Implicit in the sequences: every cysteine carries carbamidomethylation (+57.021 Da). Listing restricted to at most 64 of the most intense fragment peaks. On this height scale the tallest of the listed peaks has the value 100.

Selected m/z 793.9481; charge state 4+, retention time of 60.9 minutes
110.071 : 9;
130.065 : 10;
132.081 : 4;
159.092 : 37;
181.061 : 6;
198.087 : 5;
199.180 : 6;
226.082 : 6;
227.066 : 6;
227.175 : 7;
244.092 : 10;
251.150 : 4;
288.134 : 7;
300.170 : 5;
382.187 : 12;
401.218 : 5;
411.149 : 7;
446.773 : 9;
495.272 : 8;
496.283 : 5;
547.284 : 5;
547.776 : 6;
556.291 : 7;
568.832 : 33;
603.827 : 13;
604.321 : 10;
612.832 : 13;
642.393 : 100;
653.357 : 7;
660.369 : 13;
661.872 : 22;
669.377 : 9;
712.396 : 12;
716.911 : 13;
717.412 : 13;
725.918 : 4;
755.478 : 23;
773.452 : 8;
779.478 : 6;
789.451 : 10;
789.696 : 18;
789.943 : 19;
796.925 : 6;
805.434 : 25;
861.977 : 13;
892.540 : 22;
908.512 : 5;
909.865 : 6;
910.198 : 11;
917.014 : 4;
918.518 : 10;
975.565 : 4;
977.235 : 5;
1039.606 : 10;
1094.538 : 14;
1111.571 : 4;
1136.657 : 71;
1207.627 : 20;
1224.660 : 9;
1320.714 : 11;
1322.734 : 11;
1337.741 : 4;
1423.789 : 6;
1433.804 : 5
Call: QDTTPTRPTLLILLWTWPFHIPVALSR [99%]
Modifications: none
Intensity explained: 94%
Backbone bonds with an ion: 14 of 26
Measured neutral mass: 3171.763 Da
Residues whose order the peaks leave open: Q1-D2, P5-L10, P22-R27
Marked peaks: 110.071 (imm(H)), 159.092 (imm(W)), 199.180 (LL-CO internal), 226.082 (b2-H2O), 227.066 (b2-NH3), 227.175 (LL internal), 244.092 (b2), 251.150 (HI internal), 288.134 (WT internal), 300.170 (LW internal), 382.187 (PFH internal), 401.218 (LWT internal), 446.773 (y8++), 495.272 (PFHI internal), 547.284 (b10-H2O++), 547.776 (b10-NH3++), 556.291 (b10++), 568.832 (y10++), 603.827 (b11-H2O++), 604.321 (b11-NH3++), 612.832 (b11++), 642.393 (y6), 653.357 (y11-NH3++), 660.369 (b12-H2O++), 661.872 (y11++), 669.377 (b12++), 712.396 (y12++), 716.911 (b13-H2O++), 717.412 (b13-H2O++ 13C), 725.918 (b13++), 755.478 (y7), 773.452 (b14-H2O++), 789.451 (parent-H2O++++), 789.696 (parent-NH3++++), 789.943 (parent-NH3++++ 13C), 796.925 (y13-NH3++), 805.434 (y13++), 861.977 (y14++), 892.540 (y8), 909.865 (y23+++), 910.198 (y23+++ 13C), 917.014 (b16-H2O++), 918.518 (y15++), 977.235 (y25+++), 1039.606 (y9), 1094.538 (b10-NH3), 1111.571 (b10), 1136.657 (y10), 1207.627 (b11-NH3), 1224.660 (b11), 1320.714 (b12-NH3), 1322.734 (y11), 1337.741 (b12), 1423.789 (y12), 1433.804 (b13-NH3)

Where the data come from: Material from Homo sapiens was analysed. Note that fragmentation was by HCD.